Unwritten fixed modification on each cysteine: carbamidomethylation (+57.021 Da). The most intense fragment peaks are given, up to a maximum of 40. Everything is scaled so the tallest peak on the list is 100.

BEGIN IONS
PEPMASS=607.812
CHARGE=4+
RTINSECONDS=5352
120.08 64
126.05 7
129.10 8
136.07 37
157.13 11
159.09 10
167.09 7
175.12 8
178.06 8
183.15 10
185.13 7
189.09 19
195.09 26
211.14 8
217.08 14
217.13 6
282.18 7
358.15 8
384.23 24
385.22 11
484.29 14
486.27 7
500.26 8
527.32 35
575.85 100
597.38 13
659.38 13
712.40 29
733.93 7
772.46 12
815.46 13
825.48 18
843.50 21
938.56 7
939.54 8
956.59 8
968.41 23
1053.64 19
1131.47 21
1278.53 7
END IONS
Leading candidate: SEAEHWLDYFPPLAIQDLKR
How sure: 0.99
PTMs: none
Calculated monoisotopic mass: 2427.2223 Da
Intensity explained: 70%
Bond coverage: 10 of 19
Species: Homo sapiens
Observed mass: 2427.219 Da
Residues the ladder does not order: S1-E2, A3-D8, Q16-K19
Ions assigned: 175.12: y1; 659.38: y5; 772.46: y6; 843.50: y7; 956.59: y8; 1053.64: y9; 527.32: y9++; 575.85: y10++; 384.23: y10+++; 217.08: b2; 968.41: b8; 1131.47: b9; 1278.53: b10; 189.09: a2; 157.13: int LA-CO; 183.15: int PL-CO; 185.13: int LA; 211.14: int PL; 282.18: int PLA; 120.08: imm(F); 136.07: imm(Y); 159.09: imm(W)

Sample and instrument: The specimen is from Homo sapiens. Recorded for this sample: extract: whole proteome; method: triplex SILAC (light/medium/heavy), basic reversed-phase fractionation, Q Exactive; silac mix: light lenalidomide 1 uM, medium lenalidomide 10 uM, heavy DMSO; fraction: 23. Spectra were acquired by HCD fragmentation.